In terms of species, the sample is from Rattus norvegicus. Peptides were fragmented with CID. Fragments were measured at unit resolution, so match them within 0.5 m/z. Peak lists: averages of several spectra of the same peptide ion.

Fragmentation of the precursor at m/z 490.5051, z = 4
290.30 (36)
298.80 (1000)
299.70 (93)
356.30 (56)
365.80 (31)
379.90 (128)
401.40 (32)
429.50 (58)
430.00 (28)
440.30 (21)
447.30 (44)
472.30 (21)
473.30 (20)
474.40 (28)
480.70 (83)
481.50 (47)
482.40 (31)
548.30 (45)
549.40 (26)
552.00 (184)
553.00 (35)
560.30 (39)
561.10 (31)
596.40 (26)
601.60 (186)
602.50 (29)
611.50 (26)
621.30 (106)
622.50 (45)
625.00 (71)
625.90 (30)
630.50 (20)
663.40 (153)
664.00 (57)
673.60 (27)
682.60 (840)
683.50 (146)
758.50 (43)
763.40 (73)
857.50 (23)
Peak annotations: 298.80 is y5++, 379.90 is b6++, 474.40 is b4, 552.00 is y9++, 560.30 is b9++, 596.40 is y5, 601.60 is y10++, 621.30 is b5, 625.00 is b10++, 682.60 is b11++, 758.50 is b6, 857.50 is b7
What it could be:
1. RFGLFHVDFEDPARPR	99%
Modifications: none
Order not shown by the fragments: R1-L4, D8-F9, P12-R16